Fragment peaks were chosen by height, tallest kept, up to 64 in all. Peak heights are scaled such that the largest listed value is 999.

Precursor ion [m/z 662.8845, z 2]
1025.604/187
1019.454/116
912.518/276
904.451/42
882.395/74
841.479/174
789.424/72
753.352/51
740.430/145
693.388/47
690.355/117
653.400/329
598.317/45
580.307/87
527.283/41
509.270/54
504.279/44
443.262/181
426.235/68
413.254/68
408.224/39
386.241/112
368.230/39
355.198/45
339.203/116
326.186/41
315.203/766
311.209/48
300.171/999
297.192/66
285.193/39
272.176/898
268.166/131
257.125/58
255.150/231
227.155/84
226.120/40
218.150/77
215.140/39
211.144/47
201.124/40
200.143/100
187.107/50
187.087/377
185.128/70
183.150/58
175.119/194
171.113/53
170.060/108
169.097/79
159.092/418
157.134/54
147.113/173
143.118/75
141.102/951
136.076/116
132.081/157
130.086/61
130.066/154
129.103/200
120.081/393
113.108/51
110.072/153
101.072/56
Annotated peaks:
mz,ion
300.171,b2
141.102,internal-AP-CO
272.176,a2
315.203,y3
159.092,imm W
653.400,y7
912.518,y10
129.103,y1-H2O
1025.604,y11
443.262,y5
841.479,y9
147.113,y1
740.430,y8
268.166,internal-PLG
339.203,internal-PLGA
386.241,y4
169.097,internal-AP
218.150,y2
143.118,internal-LG-CO
185.128,internal-IA
426.235,y5-NH3
413.254,b3
297.192,y3-H2O
130.086,y1-NH3
183.150,internal-PL-CO
157.134,internal-IA-CO
171.113,internal-LG
211.144,internal-PL
355.198,internal-SPLG
201.124,y2-NH3
226.120,internal-GAP
368.230,y4-H2O
Interpretation: LWIATSPLGAPAK
Probability: 99%
Could also be: none in contention
Mods: none | Formula: C63H101N15O16 | Calculated monoisotopic mass: 1323.7551 Da | Error: -0.5 ppm | Taxon: Neurospora crassa | Order taken from the database: L1-W2, P7-L8

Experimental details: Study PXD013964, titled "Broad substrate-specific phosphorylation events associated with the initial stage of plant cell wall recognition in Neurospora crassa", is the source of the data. The sample comes from Neurospora crassa. Conditions of this sample: strain: FGSC 2489; genotype: wild type; medium: Vogel's salts, pre-grown on 2% sucrose; treatment: D-galacturonic acid + L-rhamnose; dose: 1 mM each; time: 2 minute. enzyme=trypsin. Instrument = Q Exactive.